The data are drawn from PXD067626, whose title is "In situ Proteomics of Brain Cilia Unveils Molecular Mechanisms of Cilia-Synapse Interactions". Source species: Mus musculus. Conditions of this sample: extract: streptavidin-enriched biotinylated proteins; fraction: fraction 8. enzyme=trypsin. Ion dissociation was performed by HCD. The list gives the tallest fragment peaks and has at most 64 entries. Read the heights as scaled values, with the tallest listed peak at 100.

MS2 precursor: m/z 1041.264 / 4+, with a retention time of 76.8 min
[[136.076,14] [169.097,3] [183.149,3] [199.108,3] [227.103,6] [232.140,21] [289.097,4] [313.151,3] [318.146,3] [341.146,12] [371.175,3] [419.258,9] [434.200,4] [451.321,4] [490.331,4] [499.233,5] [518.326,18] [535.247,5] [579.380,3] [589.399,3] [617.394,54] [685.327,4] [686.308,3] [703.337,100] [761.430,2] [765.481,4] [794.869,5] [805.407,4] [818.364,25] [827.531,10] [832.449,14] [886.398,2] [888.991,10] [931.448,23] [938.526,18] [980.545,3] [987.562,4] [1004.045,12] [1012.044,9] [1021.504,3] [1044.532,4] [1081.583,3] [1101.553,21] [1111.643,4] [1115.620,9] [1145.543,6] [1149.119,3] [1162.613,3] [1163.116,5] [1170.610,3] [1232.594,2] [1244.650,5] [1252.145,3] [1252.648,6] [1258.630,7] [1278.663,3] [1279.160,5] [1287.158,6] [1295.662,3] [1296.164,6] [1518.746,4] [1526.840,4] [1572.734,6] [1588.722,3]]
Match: (tmtpro)-NVVPIC(cam)QPSAGVHIVM(ox)PGYYSPENMGLLDPATSDGR
Assignment confidence: 0.95
Modified residues: a TMTpro tag on the N-terminus, carbamidomethylation on C6 and oxidation on M16
Elemental formula: C175[13C]7H286N46[15N]2O57S3
Explained intensity: 83%
Backbone bonds with an ion: 23 of 35
Protein: Glycerol-3-phosphate dehydrogenase, mitochondrial (Gpd2, Q64521)
Location: 304-339
Species: Mus musculus
Observed mass: 4161.027 Da
Fragment annotation: 136.076 [immonium Y]; 169.097 [internal-PA]; 199.108 [internal-PE-28]; 227.103 [internal-PE]; 232.140 [y2]; 289.097 [internal-C(cam)Q]; 313.151 [internal-QPS]; 318.146 [internal-PGY]; 341.146 [internal-PEN]; 371.175 [internal-PIC(cam)]; 419.258 [b1]; 434.200 [y4]; 490.331 [a2]; 499.233 [internal-PIC(cam)Q]; 518.326 [b2]; 535.247 [y5]; 589.399 [a3]; 617.394 [b3]; 685.327 [y7-18]; 686.308 [y7-17]; 703.337 [y7]; 818.364 [y8]; 827.531 [b5]; 832.449 [b13(2+)]; 888.991 [b14(2+)]; 931.448 [y9]; 938.526 [b15(2+)]; 987.562 [b6]; 1012.044 [b16(2+)]; 1044.532 [y10]; 1101.553 [y11]; 1115.620 [b7]; 1170.610 [b19(2+)]; 1232.594 [y12]; 1252.145 [b20(2+)]; 1252.648 [b20(2+) M+1]; 1287.158 [b21-17(2+)]; 1295.662 [b21(2+)]; 1296.164 [b21(2+) M+1]; 1526.840 [b12]; 1572.734 [y15]